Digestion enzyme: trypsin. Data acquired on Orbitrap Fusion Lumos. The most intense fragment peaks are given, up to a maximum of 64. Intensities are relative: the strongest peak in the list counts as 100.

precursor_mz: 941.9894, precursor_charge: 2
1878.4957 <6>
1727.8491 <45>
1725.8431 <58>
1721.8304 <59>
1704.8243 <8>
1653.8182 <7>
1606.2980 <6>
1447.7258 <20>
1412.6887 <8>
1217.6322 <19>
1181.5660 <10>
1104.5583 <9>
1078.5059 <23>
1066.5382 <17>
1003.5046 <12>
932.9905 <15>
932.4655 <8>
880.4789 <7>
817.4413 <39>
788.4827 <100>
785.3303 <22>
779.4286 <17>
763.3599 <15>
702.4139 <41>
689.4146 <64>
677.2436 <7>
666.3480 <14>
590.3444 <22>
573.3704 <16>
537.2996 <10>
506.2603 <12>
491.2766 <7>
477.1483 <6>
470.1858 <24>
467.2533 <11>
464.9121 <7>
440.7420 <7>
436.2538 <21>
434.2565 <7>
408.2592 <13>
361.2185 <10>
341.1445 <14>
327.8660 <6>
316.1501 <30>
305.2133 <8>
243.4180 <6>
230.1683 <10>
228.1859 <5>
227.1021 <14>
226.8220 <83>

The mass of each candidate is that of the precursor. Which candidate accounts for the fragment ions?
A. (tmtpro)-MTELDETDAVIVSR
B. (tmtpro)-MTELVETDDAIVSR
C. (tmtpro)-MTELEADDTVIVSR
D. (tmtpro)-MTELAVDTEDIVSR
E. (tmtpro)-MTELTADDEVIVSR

(tmtpro)-MTELTADDEVIVSR, choice E.

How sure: confident
Peak labels:
y3: 361.2185
y5: 573.3704
y6: 702.4139
y7: 817.4413
y8: 932.4655
y9: 1003.5046
y10: 1104.5583
y11: 1217.6322
y13: 1447.7258
b1: 436.2538
b2: 537.2996
b3: 666.3480
b4: 779.4286
b5: 880.4789
b7: 1066.5382
b8: 1181.5660
a1: 408.2592
prec-H2O 2+: 932.9905
intact tag: 305.2133